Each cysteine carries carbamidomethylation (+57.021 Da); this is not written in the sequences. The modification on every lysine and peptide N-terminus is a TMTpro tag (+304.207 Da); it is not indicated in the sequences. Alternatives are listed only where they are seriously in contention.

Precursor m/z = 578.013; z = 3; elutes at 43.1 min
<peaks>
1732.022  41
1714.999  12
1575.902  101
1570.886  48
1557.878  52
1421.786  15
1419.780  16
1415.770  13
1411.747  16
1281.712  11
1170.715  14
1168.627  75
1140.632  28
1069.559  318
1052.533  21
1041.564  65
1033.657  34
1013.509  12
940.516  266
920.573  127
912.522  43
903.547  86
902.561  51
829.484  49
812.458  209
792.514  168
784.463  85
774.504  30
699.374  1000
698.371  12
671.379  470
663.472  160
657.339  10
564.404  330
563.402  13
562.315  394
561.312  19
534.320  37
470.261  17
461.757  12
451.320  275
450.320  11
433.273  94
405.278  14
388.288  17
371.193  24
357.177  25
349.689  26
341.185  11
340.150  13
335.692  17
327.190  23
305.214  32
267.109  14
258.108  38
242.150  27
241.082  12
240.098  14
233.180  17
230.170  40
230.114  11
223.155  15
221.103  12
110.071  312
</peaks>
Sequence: QEHIQEVLK, probability 0.99
Formula: C65[13C]14H132N16[15N]4O22; Calculated monoisotopic mass: 1731.0176 Da; Share of listed intensity explained: 89%; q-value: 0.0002; Observed mass: 1731.017 Da
Assigned peaks:
699.37	b3
671.38	a3
562.32	b2
564.40	y2
1069.56	b6
110.07	H immonium
451.32	y1
940.52	b5
812.46	b4
792.51	y4
663.47	y3
920.57	y5
433.27	b1
903.55	y5-NH3
784.46	a4
1168.63	b7
1041.56	a6
902.56	y5-H2O
912.52	a5
1732.02	parent
258.11	QE internal
534.32	a2
1033.66	y6
305.21	tag ion
774.50	y4-H2O
1140.63	a7
242.15	IQ internal
357.18	QEV internal
371.19	IQE internal
1052.53	b6-NH3
470.26	IQEV internal
405.28	a1
267.11	EH internal
240.10	QE-H2O internal
1170.72	y7
461.76	b5-H2O(2+)
230.11	QE-CO internal
341.19	b3-H2O(2+)
1281.71	b8

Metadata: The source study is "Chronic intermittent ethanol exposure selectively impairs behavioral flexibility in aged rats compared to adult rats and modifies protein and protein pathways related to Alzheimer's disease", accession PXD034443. Sample source (organism): Rattus norvegicus. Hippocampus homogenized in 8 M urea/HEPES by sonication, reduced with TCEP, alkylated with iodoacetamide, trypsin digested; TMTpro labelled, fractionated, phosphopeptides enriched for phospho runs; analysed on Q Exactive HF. Sample conditions: material: hippocampus; time: young adult (8 weeks old at start); tmt mix: ethanol gavage and water gavage rats; fraction: 22. Digestion of the proteins employed trypsin. Mass spectrometer used: Q Exactive HF.